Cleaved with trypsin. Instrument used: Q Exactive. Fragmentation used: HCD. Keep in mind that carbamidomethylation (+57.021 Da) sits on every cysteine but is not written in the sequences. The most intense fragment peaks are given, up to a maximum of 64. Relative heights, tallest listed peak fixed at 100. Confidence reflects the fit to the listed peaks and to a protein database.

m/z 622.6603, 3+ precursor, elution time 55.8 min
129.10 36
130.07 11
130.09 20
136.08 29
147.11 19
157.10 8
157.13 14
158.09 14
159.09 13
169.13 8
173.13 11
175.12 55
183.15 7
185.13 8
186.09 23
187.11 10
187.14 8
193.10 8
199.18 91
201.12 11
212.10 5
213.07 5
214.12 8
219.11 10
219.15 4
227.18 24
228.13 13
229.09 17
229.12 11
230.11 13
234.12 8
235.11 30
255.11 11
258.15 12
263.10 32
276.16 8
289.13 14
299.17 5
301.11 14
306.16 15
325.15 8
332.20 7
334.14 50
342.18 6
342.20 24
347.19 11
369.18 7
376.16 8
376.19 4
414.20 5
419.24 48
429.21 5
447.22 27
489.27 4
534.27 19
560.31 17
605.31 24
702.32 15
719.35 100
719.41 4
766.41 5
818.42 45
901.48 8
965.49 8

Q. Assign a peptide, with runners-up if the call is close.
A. LIDFALNNFVNADLMR
Match confidence: almost certain, 99%
Alternative assignments: none close

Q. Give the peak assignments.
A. 157.13 = internal-AL-28, 158.09 = y1-17, 175.12 = y1, 185.13 = internal-AL, 186.09 = internal-NA, 199.18 = a2, 201.12 = internal-ID-28, 214.12 = internal-VN, 219.11 = internal-FA, 227.18 = b2, 228.13 = internal-LN, 229.09 = internal-NN, 229.12 = internal-ID, 235.11 = internal-DF-28, 263.10 = internal-DF, 289.13 = y2-17, 299.17 = internal-ALN, 301.11 = internal-NAD, 306.16 = y2, 332.20 = internal-FAL, 334.14 = internal-DFA, 342.18 = internal-LNN, 342.20 = b3, 376.16 = internal-NNF, 376.19 = internal-IDF, 414.20 = internal-NADL, 419.24 = y3, 447.22 = internal-IDFA, 489.27 = b4, 534.27 = y4, 560.31 = b5, 605.31 = y5, 702.32 = y6-17, 719.35 = y6, 818.42 = y7, 901.48 = b8, 965.49 = y8

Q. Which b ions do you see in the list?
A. b2, b3, b4, b5 and b8.

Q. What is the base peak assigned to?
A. m/z 719.35 is identified as y6, representing the last 6 residues (NADLMR), charge 1+.

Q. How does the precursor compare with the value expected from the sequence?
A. Error in ppm: +4.6 (calculated m/z 622.6575).